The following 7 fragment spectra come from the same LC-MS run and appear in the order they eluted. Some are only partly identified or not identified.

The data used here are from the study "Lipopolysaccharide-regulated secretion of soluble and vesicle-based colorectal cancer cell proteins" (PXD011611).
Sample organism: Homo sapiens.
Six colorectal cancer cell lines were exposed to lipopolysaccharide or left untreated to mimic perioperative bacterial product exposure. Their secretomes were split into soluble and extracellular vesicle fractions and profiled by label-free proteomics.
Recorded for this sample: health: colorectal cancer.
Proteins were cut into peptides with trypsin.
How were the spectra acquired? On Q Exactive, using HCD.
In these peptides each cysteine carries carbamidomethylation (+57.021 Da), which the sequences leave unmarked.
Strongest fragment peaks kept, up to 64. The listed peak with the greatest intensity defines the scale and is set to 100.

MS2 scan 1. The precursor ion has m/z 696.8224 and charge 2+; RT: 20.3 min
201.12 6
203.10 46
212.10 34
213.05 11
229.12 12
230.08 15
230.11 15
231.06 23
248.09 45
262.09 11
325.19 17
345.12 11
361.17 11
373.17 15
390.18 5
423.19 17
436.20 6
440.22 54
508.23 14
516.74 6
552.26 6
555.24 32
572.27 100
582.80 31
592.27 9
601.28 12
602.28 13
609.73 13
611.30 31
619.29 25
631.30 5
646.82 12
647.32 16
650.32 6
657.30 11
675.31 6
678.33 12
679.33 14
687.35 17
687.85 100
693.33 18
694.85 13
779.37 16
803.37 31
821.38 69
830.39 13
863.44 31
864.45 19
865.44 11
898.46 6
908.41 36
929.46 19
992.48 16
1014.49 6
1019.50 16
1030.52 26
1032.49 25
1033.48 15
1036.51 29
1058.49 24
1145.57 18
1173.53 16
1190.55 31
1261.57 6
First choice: TTCTKTQPNLDN
Chance of being right: 99%
Other possibilities: nothing close
Explained peaks: 248.09 [y2], 361.17 [y3], 572.27 [y5], 1030.52 [y9], 1190.55 [y10], 203.10 [b2], 693.33 [b6], 821.38 [b7], 516.74 [b9++], 1145.57 [b10], 230.08 [y2-H2O], 231.06 [y2-NH3], 555.24 [y5-NH3], 1173.53 [y10-NH3], 345.12 [b3-H2O], 675.31 [b6-H2O], 803.37 [b7-H2O], 508.23 [b9-NH3++], 201.12 [LD-CO internal], 212.10 [PN internal], 229.12 [LD internal], 230.11 [TQ internal], 262.09 [TC internal], 325.19 [PNL internal], 390.18 [CTK internal], 440.22 [PNLD internal]

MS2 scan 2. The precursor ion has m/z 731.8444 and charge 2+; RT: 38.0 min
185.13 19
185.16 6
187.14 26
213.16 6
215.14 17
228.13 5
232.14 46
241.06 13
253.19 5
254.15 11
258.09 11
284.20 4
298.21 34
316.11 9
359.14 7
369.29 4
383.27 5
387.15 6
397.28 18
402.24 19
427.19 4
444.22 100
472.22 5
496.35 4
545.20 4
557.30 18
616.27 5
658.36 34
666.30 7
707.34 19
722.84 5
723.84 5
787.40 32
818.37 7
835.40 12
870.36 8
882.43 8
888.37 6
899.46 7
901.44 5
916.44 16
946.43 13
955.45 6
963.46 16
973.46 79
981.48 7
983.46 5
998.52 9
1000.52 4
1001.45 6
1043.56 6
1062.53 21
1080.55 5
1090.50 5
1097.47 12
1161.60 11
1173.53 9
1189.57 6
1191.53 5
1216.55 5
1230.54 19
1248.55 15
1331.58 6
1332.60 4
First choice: ITGW(+31.99)GEETLPDGR
Chance of being right: 90%
Other possibilities: nothing close
Explained peaks: 232.14 [y2], 444.22 [y4], 557.30 [y5], 658.36 [y6], 787.40 [y7], 916.44 [y8], 973.46 [y9], 1191.53 [y10], 1248.55 [y11], 215.14 [b2], 427.19 [y4-NH3], 955.45 [y9-H2O], 1173.53 [y10-H2O], 1230.54 [y11-H2O], 1331.58 [y12-H2O], 666.30 [y12-H2O++], 254.15 [b3-H2O], 472.22 [b4-H2O], 888.37 [b8-H2O], 187.14 [a2], 722.84 [precursor-H2O++], 316.11 [GEE internal]

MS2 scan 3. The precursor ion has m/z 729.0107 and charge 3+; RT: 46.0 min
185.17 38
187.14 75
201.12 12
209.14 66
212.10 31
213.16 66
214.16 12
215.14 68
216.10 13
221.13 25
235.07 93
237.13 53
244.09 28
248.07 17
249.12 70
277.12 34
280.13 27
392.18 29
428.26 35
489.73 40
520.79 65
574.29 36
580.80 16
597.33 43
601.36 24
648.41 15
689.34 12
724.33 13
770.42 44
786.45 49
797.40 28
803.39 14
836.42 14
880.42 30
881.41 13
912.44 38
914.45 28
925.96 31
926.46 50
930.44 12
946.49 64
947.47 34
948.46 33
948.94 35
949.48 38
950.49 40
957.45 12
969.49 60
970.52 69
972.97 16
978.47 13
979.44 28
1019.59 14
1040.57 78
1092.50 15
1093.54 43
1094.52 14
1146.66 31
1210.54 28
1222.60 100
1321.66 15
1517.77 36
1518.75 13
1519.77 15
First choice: SCSPVHPQQAFCNADVVIR
Chance of being right: 90%
Other possibilities: nothing close
Explained peaks: 601.36 [y5], 786.45 [y7], 946.49 [y8], 1093.54 [y9], 1517.77 [y13], 925.96 [y16++], 969.49 [y17++], 248.07 [b2], 1092.50 [b10], 926.46 [y16++ iso1]

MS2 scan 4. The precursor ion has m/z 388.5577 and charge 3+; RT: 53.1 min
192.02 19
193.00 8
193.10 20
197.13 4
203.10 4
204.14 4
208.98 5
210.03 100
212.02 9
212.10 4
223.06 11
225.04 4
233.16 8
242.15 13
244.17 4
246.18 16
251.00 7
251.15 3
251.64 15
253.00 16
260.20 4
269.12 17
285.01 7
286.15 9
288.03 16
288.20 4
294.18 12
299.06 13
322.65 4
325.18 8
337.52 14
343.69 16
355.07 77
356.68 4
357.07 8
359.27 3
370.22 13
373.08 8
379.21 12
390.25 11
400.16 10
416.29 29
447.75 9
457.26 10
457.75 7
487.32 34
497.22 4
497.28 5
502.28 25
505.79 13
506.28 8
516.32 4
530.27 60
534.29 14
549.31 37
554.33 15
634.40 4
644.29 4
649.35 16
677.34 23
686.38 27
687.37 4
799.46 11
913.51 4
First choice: unidentified

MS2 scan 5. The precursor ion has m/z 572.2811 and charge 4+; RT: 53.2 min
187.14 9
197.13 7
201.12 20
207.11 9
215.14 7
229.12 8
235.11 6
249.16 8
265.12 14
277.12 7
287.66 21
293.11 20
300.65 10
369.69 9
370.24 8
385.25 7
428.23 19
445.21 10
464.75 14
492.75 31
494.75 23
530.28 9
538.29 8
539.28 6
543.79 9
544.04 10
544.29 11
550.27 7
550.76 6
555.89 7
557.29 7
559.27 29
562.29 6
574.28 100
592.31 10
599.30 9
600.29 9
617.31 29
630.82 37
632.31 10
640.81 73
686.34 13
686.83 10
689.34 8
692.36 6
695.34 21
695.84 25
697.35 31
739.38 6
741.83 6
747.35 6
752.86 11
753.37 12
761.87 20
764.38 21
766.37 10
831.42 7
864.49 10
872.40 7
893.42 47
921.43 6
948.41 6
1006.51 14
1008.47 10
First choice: KQLCSFEIYEVPW(+31.99)ENRR
Chance of being right: 85%
Other possibilities: other (confidence 15%)
Explained peaks: 287.66 [y4++], 445.21 [y6++], 494.75 [y7++], 559.27 [y8++], 640.81 [y9++], 697.35 [y10++], 761.87 [y11++], 370.24 [b3], 530.28 [b4], 617.31 [b5], 764.38 [b6], 893.42 [b7], 1006.51 [b8], 921.43 [b14++], 557.29 [y4-NH3], 872.40 [y6-NH3], 550.27 [y8-H2O++], 550.76 [y8-NH3++], 752.86 [y11-H2O++], 599.30 [b5-H2O], 300.65 [b5-NH3++], 747.35 [b6-NH3], 197.13 [VP internal], 201.12 [EV-CO internal], 207.11 [SF-CO internal], 229.12 [EV internal], 235.11 [SF internal], 265.12 [YE-CO internal], 277.12 [FE internal], 293.11 [YE internal], 753.37 [y11-H2O++ iso1]

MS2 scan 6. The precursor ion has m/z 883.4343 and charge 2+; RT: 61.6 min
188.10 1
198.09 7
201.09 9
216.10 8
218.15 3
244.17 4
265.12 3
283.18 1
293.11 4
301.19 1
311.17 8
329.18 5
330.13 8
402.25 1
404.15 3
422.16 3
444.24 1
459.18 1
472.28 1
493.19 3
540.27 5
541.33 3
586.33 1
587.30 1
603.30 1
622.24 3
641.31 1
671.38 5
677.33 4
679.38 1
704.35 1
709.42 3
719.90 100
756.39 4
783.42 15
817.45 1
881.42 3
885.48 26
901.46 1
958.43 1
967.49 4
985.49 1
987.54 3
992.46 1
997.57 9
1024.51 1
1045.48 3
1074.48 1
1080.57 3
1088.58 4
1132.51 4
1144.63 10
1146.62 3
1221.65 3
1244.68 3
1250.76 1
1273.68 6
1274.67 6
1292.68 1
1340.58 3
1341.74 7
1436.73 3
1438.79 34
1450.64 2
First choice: AEEYEFLTPVE(+14.02)EAPK
Chance of being right: 85%
Other possibilities: AEEYEFLTPVEE(+14.02)APK (confidence 5%)
Positional isomers that this scan does not fully resolve.
Explained peaks (best match): 244.17 [y2], 444.24 [y4], 587.30 [y5], 783.42 [y7], 997.57 [y9], 1144.63 [y10], 1273.68 [y11], 1436.73 [y12], 201.09 [b2], 330.13 [b3], 493.19 [b4], 622.24 [b5]

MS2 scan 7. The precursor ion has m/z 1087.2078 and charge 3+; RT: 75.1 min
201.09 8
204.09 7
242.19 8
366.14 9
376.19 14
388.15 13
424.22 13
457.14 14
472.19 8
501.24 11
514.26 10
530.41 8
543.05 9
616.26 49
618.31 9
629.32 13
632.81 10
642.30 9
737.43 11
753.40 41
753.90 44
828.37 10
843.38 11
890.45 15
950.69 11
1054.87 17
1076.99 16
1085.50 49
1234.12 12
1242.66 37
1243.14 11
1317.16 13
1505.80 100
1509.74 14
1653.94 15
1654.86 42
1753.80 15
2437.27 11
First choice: LKEEEFCSFQINEVPWEDKISILNYK as its M+1 isotope
Chance of being right: 60%
Other possibilities: other (confidence 40%)
Explained peaks: 424.22 [y3], 737.43 [y6], 1505.80 [y12], 753.40 [y12++], 242.19 [b2], 629.32 [b5], 1753.80 [b14], 753.90 [y12++ iso1]